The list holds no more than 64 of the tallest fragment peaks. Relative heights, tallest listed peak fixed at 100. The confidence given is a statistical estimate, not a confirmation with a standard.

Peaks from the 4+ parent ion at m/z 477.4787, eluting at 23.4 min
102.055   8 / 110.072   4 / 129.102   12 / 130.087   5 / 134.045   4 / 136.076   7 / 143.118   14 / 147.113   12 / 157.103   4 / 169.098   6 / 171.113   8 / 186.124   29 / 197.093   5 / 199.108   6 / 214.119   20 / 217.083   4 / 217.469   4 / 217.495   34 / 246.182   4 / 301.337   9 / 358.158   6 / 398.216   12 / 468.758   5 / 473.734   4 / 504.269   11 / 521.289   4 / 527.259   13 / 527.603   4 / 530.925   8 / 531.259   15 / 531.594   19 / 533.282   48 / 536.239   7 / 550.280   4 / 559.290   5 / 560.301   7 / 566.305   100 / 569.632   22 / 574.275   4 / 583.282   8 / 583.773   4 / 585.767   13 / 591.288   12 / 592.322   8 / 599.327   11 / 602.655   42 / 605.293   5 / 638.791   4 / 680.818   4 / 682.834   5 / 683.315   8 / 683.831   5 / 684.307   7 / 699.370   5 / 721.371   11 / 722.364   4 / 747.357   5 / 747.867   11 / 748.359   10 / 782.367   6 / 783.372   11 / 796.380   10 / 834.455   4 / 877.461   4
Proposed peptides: {"RSPGESQSEDIEASRMK": "secure"}
PTMs: none; Source protein: Ubiquitin-protein ligase E3A (Ube3a, O08759); Measured neutral mass: 1905.886 Da
Annotated peaks:
E immonium	102.055
y1-H2O	129.102
y1-NH3	130.087
y1	147.113
b4	398.216
y4	521.289
b5	527.259
y10-H2O^2	574.275
y10^2	583.282
y5	592.322
y11-NH3^2	638.791
y6	721.371
y7	834.455

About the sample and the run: The sample comes from Mus musculus. Protease: trypsin. The instrument in this experiment was Q Exactive HF; ions were fragmented by HCD.